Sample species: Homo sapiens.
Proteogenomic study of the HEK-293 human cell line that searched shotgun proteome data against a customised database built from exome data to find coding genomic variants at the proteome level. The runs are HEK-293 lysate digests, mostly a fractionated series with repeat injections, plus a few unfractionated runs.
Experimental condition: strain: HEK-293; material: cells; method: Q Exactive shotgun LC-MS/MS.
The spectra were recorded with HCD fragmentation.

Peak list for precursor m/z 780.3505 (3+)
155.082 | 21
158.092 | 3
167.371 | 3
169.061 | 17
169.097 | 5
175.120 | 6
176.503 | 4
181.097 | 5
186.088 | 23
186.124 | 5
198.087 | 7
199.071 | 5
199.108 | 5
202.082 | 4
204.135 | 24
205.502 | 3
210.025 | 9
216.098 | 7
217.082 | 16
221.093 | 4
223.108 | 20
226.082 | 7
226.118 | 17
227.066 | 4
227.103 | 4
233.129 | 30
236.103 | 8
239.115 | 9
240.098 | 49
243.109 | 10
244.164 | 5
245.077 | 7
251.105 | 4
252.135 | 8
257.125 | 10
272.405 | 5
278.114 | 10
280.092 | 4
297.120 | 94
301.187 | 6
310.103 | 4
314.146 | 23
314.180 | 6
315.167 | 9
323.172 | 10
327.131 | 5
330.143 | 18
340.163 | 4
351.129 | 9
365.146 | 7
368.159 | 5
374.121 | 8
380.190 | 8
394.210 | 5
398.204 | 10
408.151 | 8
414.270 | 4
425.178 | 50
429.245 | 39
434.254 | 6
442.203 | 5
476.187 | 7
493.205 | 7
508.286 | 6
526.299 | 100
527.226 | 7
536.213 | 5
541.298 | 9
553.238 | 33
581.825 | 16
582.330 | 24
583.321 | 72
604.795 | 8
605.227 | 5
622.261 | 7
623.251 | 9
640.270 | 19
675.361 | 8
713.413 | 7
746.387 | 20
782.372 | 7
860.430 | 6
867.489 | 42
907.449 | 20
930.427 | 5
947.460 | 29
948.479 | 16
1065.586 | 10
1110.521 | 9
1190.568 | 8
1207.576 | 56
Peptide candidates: {"[Gln->pyro-Glu]-QGQQQSYNQSPYSNYGPPQGK": "99%"}
Modified residues: cyclisation to pyroglutamate on the N-terminus; Formula: C101H143N29O36; Precursor mass error: +2.0 ppm; Bond coverage: 14 of 20; Order not fixed by the main ion series: Q1-G2, Y7-S10, P18-Q19, G20-K21
Assignments: 204.135 is y2; 429.245 is y4; 526.299 is y5; 583.321 is y6; 746.387 is y7; 860.430 is y8; 947.460 is y9; 1110.521 is y10; 1207.576 is y11; 169.061 is b2; 297.120 is b3; 425.178 is b4; 553.238 is b5; 640.270 is b6; 186.124 is y2-H2O; 314.180 is y3-H2O; 315.167 is y3-NH3; 930.427 is y9-NH3; 280.092 is b3-NH3; 408.151 is b4-NH3; 536.213 is b5-NH3; 622.261 is b6-H2O; 155.082 is internal GP; 158.092 is internal GQ-CO; 186.088 is internal GQ; 198.087 is internal QS-H2O; 202.082 is internal SN; 216.098 is internal QS; 221.093 is internal YG; 223.108 is internal SY-CO; 226.118 is internal PQ; 243.109 is internal NQ; 251.105 is internal SY; 252.135 is internal GPP; 257.125 is internal QQ; 278.114 is internal YN; 314.146 is internal GQQ; 323.172 is internal PPQ; 330.143 is internal NQS; 365.146 is internal SYN; 380.190 is internal GPPQ; 442.203 is internal GQQQ; 493.205 is internal QSYN